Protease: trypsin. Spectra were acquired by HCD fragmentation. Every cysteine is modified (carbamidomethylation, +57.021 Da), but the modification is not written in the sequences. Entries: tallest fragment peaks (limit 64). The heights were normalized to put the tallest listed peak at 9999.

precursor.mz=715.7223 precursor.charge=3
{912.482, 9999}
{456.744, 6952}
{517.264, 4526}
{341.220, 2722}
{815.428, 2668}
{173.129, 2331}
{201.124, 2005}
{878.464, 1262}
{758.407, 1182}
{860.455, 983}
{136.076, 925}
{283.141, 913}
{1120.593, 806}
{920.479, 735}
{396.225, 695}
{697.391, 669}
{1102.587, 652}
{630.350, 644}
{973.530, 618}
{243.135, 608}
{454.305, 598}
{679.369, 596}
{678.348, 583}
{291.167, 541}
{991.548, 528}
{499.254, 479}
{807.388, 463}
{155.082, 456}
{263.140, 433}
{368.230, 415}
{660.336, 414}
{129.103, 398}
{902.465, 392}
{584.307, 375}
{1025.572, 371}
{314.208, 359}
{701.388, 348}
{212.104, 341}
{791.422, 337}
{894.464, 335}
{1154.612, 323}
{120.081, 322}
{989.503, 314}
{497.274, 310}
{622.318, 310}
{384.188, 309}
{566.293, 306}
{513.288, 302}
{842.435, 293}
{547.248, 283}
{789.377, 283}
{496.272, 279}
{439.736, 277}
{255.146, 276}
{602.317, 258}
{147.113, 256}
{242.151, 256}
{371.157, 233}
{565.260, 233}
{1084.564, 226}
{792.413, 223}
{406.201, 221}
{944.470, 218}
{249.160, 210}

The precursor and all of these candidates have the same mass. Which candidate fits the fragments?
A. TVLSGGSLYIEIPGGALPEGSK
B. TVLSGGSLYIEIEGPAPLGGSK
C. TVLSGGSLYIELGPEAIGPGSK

A

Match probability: 99%
Explained peaks: 129.103 is y1-H2O | 136.076 is immonium Y | 147.113 is y1 | 155.082 is int. PG | 173.129 is a2 | 201.124 is b2 | 212.104 is int. PGG | 242.151 is int. GAL | 243.135 is int. IE | 283.141 is int. PGGA | 291.167 is y3 | 314.208 is b3 | 371.157 is int. PEGS | 396.225 is int. PGGAL | 406.201 is int. YIE | 456.744 is y10(2+) | 497.274 is b6-H2O | 499.254 is y5-H2O | 513.288 is y11(2+) | 517.264 is y5 | 584.307 is b7-H2O | 602.317 is b7 | 630.350 is y6 | 697.391 is b8-H2O | 701.388 is y7 | 758.407 is y8 | 815.428 is y9 | 860.455 is b9-H2O | 878.464 is b9 | 894.464 is y10-H2O | 912.482 is y10 | 973.530 is b10-H2O | 991.548 is b10 | 1025.572 is y11 | 1102.587 is b11-H2O | 1120.593 is b11 | 1154.612 is y12